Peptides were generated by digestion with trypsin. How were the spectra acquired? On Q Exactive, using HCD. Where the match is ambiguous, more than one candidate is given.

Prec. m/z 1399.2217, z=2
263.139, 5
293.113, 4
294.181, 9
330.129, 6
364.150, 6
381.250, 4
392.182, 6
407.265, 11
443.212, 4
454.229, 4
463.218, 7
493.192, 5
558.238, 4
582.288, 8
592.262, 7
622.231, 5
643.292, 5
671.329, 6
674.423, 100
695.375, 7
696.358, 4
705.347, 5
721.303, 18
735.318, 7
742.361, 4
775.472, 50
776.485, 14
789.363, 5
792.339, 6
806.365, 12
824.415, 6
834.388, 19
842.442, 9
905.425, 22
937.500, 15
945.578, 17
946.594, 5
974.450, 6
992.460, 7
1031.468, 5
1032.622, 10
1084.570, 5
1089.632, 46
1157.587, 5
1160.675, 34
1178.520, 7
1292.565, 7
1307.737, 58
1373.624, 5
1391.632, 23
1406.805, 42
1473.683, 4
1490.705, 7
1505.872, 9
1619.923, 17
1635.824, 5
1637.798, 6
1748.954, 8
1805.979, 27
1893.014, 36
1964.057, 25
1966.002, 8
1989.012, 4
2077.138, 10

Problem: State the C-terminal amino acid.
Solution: K, that is, lysine.

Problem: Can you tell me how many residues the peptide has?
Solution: 27 residues long.

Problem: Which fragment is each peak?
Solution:
y2: 294.181
y3: 407.265
y6: 674.423
y7: 775.472
y9: 945.578
y11: 1089.632
y12: 1160.675
y13: 1307.737
y14: 1406.805
y15: 1505.872
y16: 1619.923
y17: 1748.954
y18: 1805.979
y19: 1893.014
y20: 1964.057
y21: 2077.138
b2: 263.139
b3: 392.182
b4: 463.218
b5: 592.262
b6: 721.303
b7: 834.388
b8: 905.425
b9: 992.460
b11: 1178.520
b12: 1292.565
b13: 1391.632
b14: 1490.705
b9-18: 974.450
b10-18: 1031.468
b13-18: 1373.624
b14-17: 1473.683
internal YE: 293.113
internal EAE: 330.129
internal YEA: 364.150
internal PGLL: 381.250
internal AEEL: 443.212
internal YEAE: 493.192

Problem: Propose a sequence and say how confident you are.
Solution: VYEAEELASGENVVFAGSGITPGLLFK, high, 99%

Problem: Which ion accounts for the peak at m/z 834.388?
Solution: m/z 834.388 represents b7, namely the first 7 residues (VYEAEEL), charge 1+.

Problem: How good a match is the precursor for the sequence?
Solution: Calc. m/z 1399.2184, error +2.4 ppm.

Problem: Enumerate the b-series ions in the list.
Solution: b2, b3, b4, b5, b6, b7, b8, b9, b11, b12, b13 and b14.

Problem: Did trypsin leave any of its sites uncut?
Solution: Missed cleavages: none.